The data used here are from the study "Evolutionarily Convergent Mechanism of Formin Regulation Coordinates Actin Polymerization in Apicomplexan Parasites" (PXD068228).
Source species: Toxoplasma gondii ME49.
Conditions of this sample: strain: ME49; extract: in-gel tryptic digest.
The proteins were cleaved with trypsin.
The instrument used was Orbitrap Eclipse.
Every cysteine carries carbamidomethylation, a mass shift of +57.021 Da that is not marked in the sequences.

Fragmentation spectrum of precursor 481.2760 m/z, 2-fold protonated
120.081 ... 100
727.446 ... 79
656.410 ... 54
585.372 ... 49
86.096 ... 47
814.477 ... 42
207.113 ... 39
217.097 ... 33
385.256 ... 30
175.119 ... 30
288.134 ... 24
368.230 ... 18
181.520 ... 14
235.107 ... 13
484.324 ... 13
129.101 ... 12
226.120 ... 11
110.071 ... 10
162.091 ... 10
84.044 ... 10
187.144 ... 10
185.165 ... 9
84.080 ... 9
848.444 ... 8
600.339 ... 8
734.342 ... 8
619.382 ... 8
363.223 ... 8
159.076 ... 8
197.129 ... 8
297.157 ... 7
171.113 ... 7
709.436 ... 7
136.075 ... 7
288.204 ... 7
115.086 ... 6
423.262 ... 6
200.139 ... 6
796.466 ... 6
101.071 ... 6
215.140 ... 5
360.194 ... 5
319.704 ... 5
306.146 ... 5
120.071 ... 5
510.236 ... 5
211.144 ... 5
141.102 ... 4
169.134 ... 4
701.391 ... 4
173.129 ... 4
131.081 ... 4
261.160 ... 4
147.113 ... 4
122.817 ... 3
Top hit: FSAATVPLR (confident, 99%)
Theoretical neutral mass: 960.5393 Da | Precursor error: -1.9 ppm
Interpreted peaks:
- 86.096: imm L/I
- 120.081: imm F
- 131.081: SA-CO internal
- 159.076: SA internal
- 169.134: VP-CO internal
- 175.119: y1
- 197.129: VP internal
- 207.113: a2
- 211.144: PL internal
- 217.097: b2-H2O
- 235.107: b2
- 288.134: b3-H2O
- 288.204: y2
- 306.146: b3
- 319.704: y6-H2O^2
- 368.230: y3-NH3
- 385.256: y3
- 484.324: y4
- 585.372: y5
- 656.410: y6
- 709.436: y7-H2O
- 727.446: y7
- 796.466: y8-H2O
- 814.477: y8